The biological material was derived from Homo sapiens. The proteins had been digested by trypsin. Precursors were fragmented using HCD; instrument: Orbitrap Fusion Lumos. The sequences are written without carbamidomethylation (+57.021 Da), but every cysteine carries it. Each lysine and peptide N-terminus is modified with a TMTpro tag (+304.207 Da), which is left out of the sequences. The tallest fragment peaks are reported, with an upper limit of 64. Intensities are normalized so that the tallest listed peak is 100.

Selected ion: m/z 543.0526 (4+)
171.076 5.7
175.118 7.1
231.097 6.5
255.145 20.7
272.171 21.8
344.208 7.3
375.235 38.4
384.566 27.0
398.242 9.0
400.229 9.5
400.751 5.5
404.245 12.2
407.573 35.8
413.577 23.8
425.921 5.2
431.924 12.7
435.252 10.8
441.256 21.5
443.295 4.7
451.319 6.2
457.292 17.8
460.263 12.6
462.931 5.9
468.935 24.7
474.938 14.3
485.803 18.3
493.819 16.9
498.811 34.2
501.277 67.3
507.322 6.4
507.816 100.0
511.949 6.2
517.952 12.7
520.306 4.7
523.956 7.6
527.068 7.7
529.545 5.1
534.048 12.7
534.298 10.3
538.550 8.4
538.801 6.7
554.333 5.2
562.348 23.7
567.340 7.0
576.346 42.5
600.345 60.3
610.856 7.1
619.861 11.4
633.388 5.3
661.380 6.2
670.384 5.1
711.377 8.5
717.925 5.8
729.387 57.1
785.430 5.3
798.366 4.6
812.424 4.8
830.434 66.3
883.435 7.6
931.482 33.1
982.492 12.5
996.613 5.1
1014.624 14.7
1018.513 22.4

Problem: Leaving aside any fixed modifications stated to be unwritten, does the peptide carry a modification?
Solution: Negative.

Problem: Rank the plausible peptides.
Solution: RPELLTHSTTEVTQPR
Conf.: secure
Other possibilities: none close

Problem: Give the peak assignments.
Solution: 175.118 [y1] | 231.097 [int TE] | 255.145 [y2-NH3] | 272.171 [y2] | 344.208 [b3 2+] | 384.566 [b7 3+] | 400.229 [y3] | 400.751 [b4 2+] | 413.577 [b8 3+] | 457.292 [b5 2+] | 498.811 [b6-H2O 2+] | 501.277 [y4] | 507.816 [b6 2+] | 523.956 [b11 3+] | 538.550 [precursor-H2O 4+] | 538.801 [precursor-NH3 4+] | 567.340 [b7-H2O 2+] | 576.346 [b7 2+] | 600.345 [y5] | 610.856 [b8-H2O 2+] | 619.861 [b8 2+] | 661.380 [b9-H2O 2+] | 670.384 [b9 2+] | 711.377 [y6-H2O] | 729.387 [y6] | 785.430 [b11 2+] | 812.424 [y7-H2O] | 830.434 [y7] | 931.482 [y8] | 996.613 [b6-H2O] | 1014.624 [b6] | 1018.513 [y9]

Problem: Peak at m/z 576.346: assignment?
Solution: m/z 576.346 is labelled b7 2+, which refers to the first 7 residues (RPELLTH), charge 2+.

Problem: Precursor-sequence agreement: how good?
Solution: From the calculated m/z, 543.0541, an error of -2.8 ppm follows.

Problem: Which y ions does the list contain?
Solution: y1, y2, y3, y4, y5, y6, y7, y8 and y9.

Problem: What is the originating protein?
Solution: General transcription factor II-I (GTF2I, P78347), residues 540 to 555.